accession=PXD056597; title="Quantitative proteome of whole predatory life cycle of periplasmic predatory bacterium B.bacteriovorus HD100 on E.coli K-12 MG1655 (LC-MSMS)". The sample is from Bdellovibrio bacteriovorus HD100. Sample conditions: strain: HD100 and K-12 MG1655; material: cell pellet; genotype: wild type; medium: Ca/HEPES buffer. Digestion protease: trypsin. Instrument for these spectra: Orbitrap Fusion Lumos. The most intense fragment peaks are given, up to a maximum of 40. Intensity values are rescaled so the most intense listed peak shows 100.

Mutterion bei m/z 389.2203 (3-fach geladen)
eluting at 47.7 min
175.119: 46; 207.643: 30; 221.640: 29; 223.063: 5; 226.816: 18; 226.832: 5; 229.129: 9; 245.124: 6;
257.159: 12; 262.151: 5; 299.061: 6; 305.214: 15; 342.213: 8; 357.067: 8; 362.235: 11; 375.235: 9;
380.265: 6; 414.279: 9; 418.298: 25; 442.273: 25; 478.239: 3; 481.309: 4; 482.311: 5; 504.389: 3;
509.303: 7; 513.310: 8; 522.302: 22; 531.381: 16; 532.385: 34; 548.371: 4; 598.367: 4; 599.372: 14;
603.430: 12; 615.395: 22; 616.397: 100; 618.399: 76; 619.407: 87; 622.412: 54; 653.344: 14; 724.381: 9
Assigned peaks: 175.119 = y1; 221.640 = b1^2; 245.124 = y2-NH3; 257.159 = b2^2; 262.151 = y2; 305.214 = cleaved tag; 375.235 = y3; 414.279 = a1; 442.273 = b1; 513.310 = b2; 522.302 = y4; 653.344 = y5; 724.381 = y6
Possible identities: {"(+304.21)-HAMFLSR": "99%"}
Formula: C46[13C]7H85N13[15N]2O12S; Calculated monoisotopic mass: 1164.6398 Da; Error: -0.7 ppm; Cleavages seen: 6 of 6; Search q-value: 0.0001; From protein: histidine kinase (Bd0620, Q6MQ63); Protein positions: 95-101; Protein's organism: Bdellovibrio bacteriovorus; Precursor neutral mass: 1164.639 Da; Stretches of unproven order: none